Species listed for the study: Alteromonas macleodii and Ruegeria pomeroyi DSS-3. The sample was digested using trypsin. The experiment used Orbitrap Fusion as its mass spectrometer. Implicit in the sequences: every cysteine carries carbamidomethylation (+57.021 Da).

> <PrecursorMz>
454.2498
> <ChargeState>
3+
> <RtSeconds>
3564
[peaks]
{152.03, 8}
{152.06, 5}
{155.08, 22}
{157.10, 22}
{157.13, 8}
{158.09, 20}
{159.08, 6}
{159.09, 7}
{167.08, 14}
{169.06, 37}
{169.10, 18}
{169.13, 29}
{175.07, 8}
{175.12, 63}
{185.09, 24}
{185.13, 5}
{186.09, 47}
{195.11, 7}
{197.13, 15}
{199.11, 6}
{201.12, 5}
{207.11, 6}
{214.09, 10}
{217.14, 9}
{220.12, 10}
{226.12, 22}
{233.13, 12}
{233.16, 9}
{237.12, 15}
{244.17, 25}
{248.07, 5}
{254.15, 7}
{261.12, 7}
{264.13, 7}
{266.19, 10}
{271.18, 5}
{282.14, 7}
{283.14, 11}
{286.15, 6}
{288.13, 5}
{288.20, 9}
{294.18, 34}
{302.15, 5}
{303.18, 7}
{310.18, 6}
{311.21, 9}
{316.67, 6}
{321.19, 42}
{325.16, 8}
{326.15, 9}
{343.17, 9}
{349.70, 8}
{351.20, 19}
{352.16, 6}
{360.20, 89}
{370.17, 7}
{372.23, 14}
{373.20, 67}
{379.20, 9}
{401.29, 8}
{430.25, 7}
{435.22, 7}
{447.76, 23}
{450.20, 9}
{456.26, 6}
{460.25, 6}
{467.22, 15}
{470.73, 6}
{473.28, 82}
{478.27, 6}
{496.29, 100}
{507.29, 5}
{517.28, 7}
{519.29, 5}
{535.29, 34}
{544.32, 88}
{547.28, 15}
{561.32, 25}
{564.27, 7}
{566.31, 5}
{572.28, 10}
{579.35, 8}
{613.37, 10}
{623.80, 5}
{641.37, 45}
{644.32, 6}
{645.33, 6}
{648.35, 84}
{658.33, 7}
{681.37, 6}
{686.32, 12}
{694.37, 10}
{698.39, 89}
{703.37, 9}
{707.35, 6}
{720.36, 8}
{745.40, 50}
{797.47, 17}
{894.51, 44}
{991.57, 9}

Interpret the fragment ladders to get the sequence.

A precursor at m/z 454.2498 with charge 3+ means a neutral mass of 1359.728 Da.

Reading from the C-terminal end, the y series starts at water plus a proton (19.018):
y1 175.12: +156.10 = R
y2 303.18: +128.06 = Q
y3 360.20: +57.02 = G
y4 473.28: +113.08 = L/I
y5 544.32: +71.04 = A
y6 641.37: +97.05 = P
y7 698.39: +57.02 = G
y8 797.47: +99.08 = V
y9 894.51: +97.04 = P
y10 991.57: +97.06 = P
How far from the last y ion to MH+? 369.16 = unidentified residues

b series, read from the N-terminus, starting from a proton (1.007):
b2 186.09: +185.08 = a gap that could be A + N, or G + Q
b3 283.14: +97.05 = P
b4 370.17: +87.03 = S
b5 467.22: +97.05 = P
b6 564.27: +97.05 = P
b? 720.36: +156.09 = a gap that could be R, or G + V

Result: [gap 185.08]PSPPVGPALGQR, incomplete where a mass is shown. L stands for leucine or isoleucine, which have the same mass.

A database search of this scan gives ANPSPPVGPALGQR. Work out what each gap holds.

Gap 185.08 -> AN (185.080)
Its calculated mass is 1359.726 Da, and the precursor gives 1359.728.

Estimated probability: 99%
Marked peaks:
mz,ion
155.08,GP internal
157.10,VG internal
157.13,AL-CO internal
158.09,a2+
167.08,PS-H2O internal
169.06,b2-NH3+
169.10,PA internal
169.13,PV-CO internal
175.12,y1+
185.09,PS internal
185.13,AL internal
186.09,b2+
195.11,PP internal
197.13,PV internal
226.12,GPA internal
254.15,PVG internal
264.13,PSP-H2O internal
282.14,PSP internal
283.14,b3+
286.15,y2-NH3+
294.18,PPV internal
303.18,y2+
321.19,y6++
343.17,y3-NH3+
349.70,y7++
351.20,PPVG internal
352.16,b4-H2O+
360.20,y3+
370.17,b4+
379.20,PSPP internal
447.76,y9++
450.20,b5-NH3+
456.26,y4-NH3+
467.22,b5+
473.28,y4+
478.27,PSPPV internal
496.29,y10++
535.29,PSPPVG internal
544.32,y5+
564.27,b6+
641.37,y6+
645.33,b7-H2O+
681.37,y7-NH3+
698.39,y7+
720.36,b8+
797.47,y8+
894.51,y9+
991.57,y10+
Apparently also in the isolation window: YPSCILR, charge 2, m/z 454.74; its peaks: b2+ 261.12, y2+ 288.20, y3+ 401.29, y4+ 561.32, y5+ 648.35, y6+ 745.40